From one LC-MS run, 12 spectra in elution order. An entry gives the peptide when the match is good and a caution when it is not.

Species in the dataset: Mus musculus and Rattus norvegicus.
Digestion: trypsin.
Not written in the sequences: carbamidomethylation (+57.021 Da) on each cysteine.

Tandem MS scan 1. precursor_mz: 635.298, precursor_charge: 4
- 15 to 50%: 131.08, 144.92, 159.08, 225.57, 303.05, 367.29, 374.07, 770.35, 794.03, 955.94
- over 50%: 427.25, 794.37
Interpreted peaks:
- 427.25: y7++
- 955.94: y17++
- 770.35: y21+++
- 794.03: y22+++ +A
- 159.08: b2 +AS
- 131.08: a2
- 794.37: y22+++ 13C
Sequences that fit:
1. ASASSSHHSQSSSQNSDPSRPLQR | low

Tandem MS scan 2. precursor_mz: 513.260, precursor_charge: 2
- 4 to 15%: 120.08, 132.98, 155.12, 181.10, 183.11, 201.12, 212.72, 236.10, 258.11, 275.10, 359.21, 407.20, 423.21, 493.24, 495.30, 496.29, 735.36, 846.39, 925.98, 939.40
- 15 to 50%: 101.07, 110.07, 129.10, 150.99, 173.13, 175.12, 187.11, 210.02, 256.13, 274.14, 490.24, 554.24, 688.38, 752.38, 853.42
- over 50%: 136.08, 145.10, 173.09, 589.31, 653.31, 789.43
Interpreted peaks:
- 175.12: y1 +R
- 407.20: y3 +MT
- 554.24: y4 +M(ox)
- 653.31: y5 +V
- 752.38: y6 +V
- 853.42: y7 +T
- 173.09: b2 +TA
- 274.14: b3 +T
- 490.24: y4-CH4SO
- 589.31: y5-CH4SO
- 688.38: y6-CH4SO
- 735.36: y6-NH3
- 789.43: y7-CH4SO
- 256.13: b3-H2O
- 145.10: a2
- 173.13: int. TV-CO
- 183.11: int. TV-H2O
- 201.12: int. TV
Sequences that fit:
1. TATVVM(ox)MTR | moderate
2. TATVVMM(ox)TR | very low
The peaks do not settle the modification site.

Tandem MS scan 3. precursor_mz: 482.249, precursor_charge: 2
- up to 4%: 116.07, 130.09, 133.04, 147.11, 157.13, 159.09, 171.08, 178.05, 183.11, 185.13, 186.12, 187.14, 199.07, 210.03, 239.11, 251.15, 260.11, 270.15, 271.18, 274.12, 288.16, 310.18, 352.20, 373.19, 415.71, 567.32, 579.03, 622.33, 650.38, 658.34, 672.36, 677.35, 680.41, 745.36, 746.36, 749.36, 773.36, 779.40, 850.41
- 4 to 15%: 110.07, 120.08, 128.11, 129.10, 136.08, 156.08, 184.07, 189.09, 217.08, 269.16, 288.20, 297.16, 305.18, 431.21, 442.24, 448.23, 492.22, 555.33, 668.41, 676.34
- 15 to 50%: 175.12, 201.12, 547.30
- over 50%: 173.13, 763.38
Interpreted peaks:
- 175.12: y1 +R
- 288.20: y2 +L
- 448.23: y3 +C
- 547.30: y4 +V
- 676.34: y5 +E
- 763.38: y6 +S
- 201.12: b2 +SL
- 288.16: b3 +S
- 271.18: y2-NH3
- 431.21: y3-NH3
- 658.34: y5-H2O
- 745.36: y6-H2O
- 373.19: y6-H2O++
- 183.11: b2-H2O
- 270.15: b3-H2O
- 173.13: a2
- 189.09: int. SE-CO
- 199.07: int. SE-H2O
- 217.08: int. SE
- 260.11: int. VC
- 274.12: int. CL
- 133.04: immonium C(cam)
Sequences that fit:
1. SLSEVCLR | very high

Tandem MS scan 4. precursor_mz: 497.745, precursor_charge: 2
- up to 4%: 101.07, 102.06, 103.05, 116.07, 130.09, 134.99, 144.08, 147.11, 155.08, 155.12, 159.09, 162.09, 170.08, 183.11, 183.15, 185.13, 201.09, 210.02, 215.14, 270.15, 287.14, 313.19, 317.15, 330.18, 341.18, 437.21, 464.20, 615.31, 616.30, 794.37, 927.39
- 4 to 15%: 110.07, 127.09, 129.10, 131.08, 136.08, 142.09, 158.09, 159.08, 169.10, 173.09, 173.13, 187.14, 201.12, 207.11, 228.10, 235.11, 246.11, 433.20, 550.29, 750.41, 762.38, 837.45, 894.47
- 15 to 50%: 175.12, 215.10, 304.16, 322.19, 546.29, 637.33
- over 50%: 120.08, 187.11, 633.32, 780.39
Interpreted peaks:
- 175.12: y1 +R
- 304.16: y2 +E
- 433.20: y3 +E
- 546.29: y4 +L
- 633.32: y5 +S
- 780.39: y6 +F
- 215.10: b2 +DV
- 158.09: y1-NH3
- 287.14: y2-NH3
- 615.31: y5-H2O
- 762.38: y6-H2O
- 187.11: a2
- 173.13: int. SL-CO
- 183.11: int. SL-H2O
- 201.12: int. SL
- 207.11: int. FS-CO
- 235.11: int. FS
- 102.06: immonium E
- 120.08: immonium F
Sequences that fit:
1. DVFSLEER | very high
Another precursor seems to contribute: TGSISLDFR/2 at m/z 498.26, with b2 159.08, b3 246.11, y2 322.19, y3 437.21, y4 550.29, y5 637.33, y6 750.41, y7 837.45, y8 894.47

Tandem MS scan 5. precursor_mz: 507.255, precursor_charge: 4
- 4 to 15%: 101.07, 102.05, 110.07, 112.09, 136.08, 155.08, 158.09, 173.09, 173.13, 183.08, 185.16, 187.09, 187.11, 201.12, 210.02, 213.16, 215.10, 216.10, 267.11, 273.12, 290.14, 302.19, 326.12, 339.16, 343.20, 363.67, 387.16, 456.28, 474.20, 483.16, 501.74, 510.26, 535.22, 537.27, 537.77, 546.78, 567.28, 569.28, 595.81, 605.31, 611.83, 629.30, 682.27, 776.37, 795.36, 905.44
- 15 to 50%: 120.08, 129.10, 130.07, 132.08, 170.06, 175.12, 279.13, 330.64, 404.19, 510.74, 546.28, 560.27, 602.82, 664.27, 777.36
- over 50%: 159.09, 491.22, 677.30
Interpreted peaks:
- 175.12: y1 +R
- 290.14: y2 +D
- 404.19: y3 +N
- 491.22: y4 +S
- 677.30: y5 +W
- 339.16: y5++
- 776.37: y6 +V
- 682.27: b6
- 795.36: b7 +I
- 569.28: b10++ +KDV
- 158.09: y1-NH3
- 273.12: y2-NH3
- 387.16: y3-NH3
- 474.20: y4-NH3
- 330.64: y5-NH3++
- 183.08: b2-H2O
- 535.22: b5-H2O
- 664.27: b6-H2O
- 777.36: b7-H2O
- 905.44: b8-H2O
- 510.74: b9-H2O++
- 560.27: b10-H2O++
- 102.05: a1
- 173.09: a2
- 185.16: int. VL-CO
- 187.11: int. DV-CO
- 213.16: int. VL
- 215.10: int. DV
- 216.10: int. SQ
- 343.20: int. KDV
- 101.07: immonium Q
- 110.07: immonium H
- 112.09: immonium R-NH3
- 159.09: immonium W
Sequences that fit:
1. EASQHEIKDVLVWSNDR | very high

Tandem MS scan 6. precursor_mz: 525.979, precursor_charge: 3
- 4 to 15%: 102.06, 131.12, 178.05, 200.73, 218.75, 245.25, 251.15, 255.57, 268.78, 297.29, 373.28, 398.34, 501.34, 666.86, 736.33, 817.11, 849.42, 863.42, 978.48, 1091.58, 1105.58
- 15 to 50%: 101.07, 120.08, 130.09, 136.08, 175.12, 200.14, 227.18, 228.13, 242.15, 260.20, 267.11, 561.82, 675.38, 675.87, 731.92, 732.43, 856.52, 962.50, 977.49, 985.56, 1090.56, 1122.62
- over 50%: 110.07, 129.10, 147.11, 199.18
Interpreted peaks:
- 147.11: y1 +K
- 260.20: y2 +I
- 373.28: y3 +I
- 501.34: y4 +Q
- 856.52: y7 +NQI
- 985.56: y8 +E
- 1122.62: y9 +H
- 561.82: y9++
- 675.38: y11++ +NL
- 731.92: y12++ +L
- 227.18: b2 +LL
- 962.50: b8
- 129.10: y1-H2O
- 130.09: y1-NH3
- 666.86: y11-NH3++
- 199.18: a2
- 200.14: int. LN-CO
- 228.13: int. LN
- 242.15: int. QI
- 251.15: int. LH
- 267.11: int. HE
- 101.07: immonium Q
- 102.06: immonium E
- 110.07: immonium H
Sequences that fit:
1. LLNLHENQIQIIK | very high

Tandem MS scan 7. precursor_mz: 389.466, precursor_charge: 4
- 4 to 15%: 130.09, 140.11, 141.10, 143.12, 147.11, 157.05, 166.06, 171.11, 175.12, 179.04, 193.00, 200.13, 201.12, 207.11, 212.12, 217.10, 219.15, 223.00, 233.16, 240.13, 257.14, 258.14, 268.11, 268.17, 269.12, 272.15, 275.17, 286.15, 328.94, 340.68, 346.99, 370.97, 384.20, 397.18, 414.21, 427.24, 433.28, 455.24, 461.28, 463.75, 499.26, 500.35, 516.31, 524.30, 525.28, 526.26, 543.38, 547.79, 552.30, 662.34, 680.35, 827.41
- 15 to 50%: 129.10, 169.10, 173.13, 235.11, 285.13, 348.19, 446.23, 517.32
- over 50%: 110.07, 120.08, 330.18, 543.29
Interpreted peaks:
- 147.11: y1 +K
- 275.17: y2 +Q
- 446.23: y4 +GN
- 543.29: y5 +P
- 272.15: y5++
- 680.35: y6 +H
- 340.68: y6++
- 827.41: y7 +F
- 414.21: y7++
- 463.75: y8++ +V
- 499.26: y9++ +A
- 547.79: y10++ +P
- 235.11: b2 +FS
- 348.19: b3 +I
- 461.28: b4 +L
- 129.10: y1-H2O
- 130.09: y1-NH3
- 258.14: y2-NH3
- 526.26: y5-NH3
- 217.10: b2-H2O
- 330.18: b3-H2O
- 207.11: a2
- 433.28: a4
- 141.10: int. PA-CO
- 143.12: int. AV-CO
- 169.10: int. PA
- 171.11: int. AV
- 173.13: int. SI-CO
- 201.12: int. SI
- 257.14: int. FH-CO
- 268.17: int. PAV
- 269.12: int. PGN
- 285.13: int. FH
- 384.20: int. VFH
- 397.18: int. PGNQ
- 455.24: int. AVFH
- 552.30: int. PAVFH
- 110.07: immonium H
- 120.08: immonium F
Sequences that fit:
1. FSILPAVFHPGNQK | very high

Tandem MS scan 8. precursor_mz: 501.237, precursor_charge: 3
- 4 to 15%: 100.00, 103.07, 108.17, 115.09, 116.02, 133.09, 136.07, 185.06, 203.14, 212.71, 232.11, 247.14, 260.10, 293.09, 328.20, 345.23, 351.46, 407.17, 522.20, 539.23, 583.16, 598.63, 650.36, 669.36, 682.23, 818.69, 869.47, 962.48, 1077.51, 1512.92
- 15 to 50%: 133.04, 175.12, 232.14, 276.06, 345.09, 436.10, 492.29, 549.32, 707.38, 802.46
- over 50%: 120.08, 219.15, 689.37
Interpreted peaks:
- 175.12: y1 +R
- 232.14: y2 +G
- 345.23: y3 +L
- 492.29: y4 +F
- 549.32: y5 +G
- 650.36: y6 +T
- 707.38: y7 +G
- 247.14: b2 +FV
- 407.17: b3 +C
- 522.20: b4 +D
- 682.23: b5 +C
- 328.20: y3-NH3
- 689.37: y7-H2O
- 802.46: y8-H2O
- 962.48: y9-H2O
- 1077.51: y10-H2O
- 219.15: a2
- 260.10: int. VC
- 276.06: int. CD
- 436.10: int. CDC
- 120.08: immonium F
- 133.04: immonium C(cam)
Sequences that fit:
1. FVCDCIGTGFLGR | very high

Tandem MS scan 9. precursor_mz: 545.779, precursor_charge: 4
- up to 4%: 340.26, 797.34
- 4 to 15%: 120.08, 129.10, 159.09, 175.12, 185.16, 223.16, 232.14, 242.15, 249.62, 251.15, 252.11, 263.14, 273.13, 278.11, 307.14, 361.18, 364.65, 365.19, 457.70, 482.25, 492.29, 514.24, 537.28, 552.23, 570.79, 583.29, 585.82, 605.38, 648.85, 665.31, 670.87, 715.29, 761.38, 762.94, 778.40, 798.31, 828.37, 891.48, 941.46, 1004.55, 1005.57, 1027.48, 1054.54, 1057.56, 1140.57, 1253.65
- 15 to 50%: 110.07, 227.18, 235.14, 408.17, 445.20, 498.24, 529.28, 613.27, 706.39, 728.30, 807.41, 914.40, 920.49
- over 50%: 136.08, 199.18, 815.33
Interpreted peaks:
- 175.12: y1 +R
- 232.14: y2 +G
- 361.18: y3 +E
- 498.24: y4 +H
- 249.62: y4++
- 613.27: y5 +D
- 307.14: y5++
- 728.30: y6 +D
- 364.65: y6++
- 815.33: y7 +S
- 408.17: y7++
- 914.40: y8 +V
- 457.70: y8++
- 1027.48: y9 +L
- 514.24: y9++
- 1140.57: y10 +L
- 570.79: y10++
- 1253.65: y11 +I
- 263.14: b2 +VY
- 797.34: b6-NH3
- 235.14: a2
- 223.16: int. HI-CO
- 251.15: int. HI
- 252.11: int. NH
- 278.11: int. YN
- 340.26: int. IIL
- 365.19: int. NHI
- 552.23: int. NWNH
- 110.07: immonium H
- 136.08: immonium Y
- 159.09: immonium W
Sequences that fit:
1. VYNWNHIILLVSDDHEGR | very high
Another precursor seems to contribute: ILAGILHLGNVGFASR/3 at m/z 546.66, with b2 227.18, y5 537.28, y8 807.41, y9 920.49, y10 1057.56

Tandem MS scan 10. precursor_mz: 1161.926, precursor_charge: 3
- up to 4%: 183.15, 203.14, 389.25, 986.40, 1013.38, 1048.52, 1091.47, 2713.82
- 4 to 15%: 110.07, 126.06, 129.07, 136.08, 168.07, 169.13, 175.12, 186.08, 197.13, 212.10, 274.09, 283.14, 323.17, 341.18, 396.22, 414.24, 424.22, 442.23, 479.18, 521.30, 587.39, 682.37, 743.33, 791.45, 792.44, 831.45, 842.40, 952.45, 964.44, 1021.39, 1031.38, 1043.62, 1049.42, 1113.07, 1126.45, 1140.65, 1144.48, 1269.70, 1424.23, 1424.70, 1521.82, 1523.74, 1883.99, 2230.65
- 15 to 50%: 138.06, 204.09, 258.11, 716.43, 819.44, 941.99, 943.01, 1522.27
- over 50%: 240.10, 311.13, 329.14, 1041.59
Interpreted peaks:
- 175.12: y1 +R
- 389.25: y3 +TL
- 587.39: y5 +VV
- 716.43: y6 +E
- 831.45: y7 +D
- 1041.59: y9 +PL
- 521.30: y9++
- 1140.65: y10 +V
- 1269.70: y11 +E
- 941.99: y16++
- 258.11: b2 +EQ
- 329.14: b3 +A
- 442.23: b4 +L
- 240.10: b2-H2O
- 311.13: b3-H2O
- 424.22: b4-H2O
- 414.24: a4
- 169.13: int. PV-CO
- 197.13: int. PV
- 323.17: int. PPQ
- 341.18: int. PVGS
- 743.33: int. PPQYQE
- 110.07: immonium H
- 136.08: immonium Y
Sequences that fit:
1. EQALPVGSVELHPEDPPQYQEVPLDEVVTLR | high

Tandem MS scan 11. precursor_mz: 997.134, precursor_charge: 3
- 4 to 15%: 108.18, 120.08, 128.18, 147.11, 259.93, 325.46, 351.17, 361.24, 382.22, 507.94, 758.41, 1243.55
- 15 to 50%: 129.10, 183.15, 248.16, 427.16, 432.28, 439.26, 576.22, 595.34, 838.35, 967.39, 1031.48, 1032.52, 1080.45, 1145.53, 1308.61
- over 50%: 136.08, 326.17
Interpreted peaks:
- 147.11: y1 +K
- 248.16: y2 +T
- 361.24: y3 +L
- 432.28: y4 +A
- 595.34: y5 +Y
- 758.41: y6 +Y
- 1031.48: y9 +DSA
- 1145.53: y10 +N
- 1308.61: y11 +Y
- 576.22: b5
- 967.39: b8 +EYV
- 1080.45: b9 +L
- 1243.55: b10 +Y
- 129.10: y1-H2O
- 427.16: b4-H2O
- 326.17: int. PLD
- 439.26: int. PLDL
- 136.08: immonium Y
Sequences that fit:
1. EPSMMEYVLYPLDLYNDSAYYALTK | very high

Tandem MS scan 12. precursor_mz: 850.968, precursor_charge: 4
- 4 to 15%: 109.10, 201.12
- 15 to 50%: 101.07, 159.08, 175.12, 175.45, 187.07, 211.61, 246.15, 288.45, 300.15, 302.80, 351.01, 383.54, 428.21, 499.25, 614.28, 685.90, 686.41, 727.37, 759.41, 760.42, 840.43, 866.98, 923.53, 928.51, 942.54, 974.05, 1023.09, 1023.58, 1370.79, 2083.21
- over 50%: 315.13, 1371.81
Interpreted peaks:
- 175.12: y1 +R
- 942.54: y7
- 1370.79: y11
- 685.90: y11++
- 759.41: y12++ +M(ox)
- 1023.09: y17++
- 187.07: b2 +DA
- 315.13: b3 +Q
- 428.21: b4 +I
- 499.25: b5 +A
- 614.28: b6 +D
- 727.37: b7 +I
- 159.08: a2
- 201.12: int. LS
- 300.15: int. IAD
- 101.07: immonium Q
Sequences that fit:
1. DAQIADILSTAGTVVTITIM(ox)PAFIFEHIIKR | high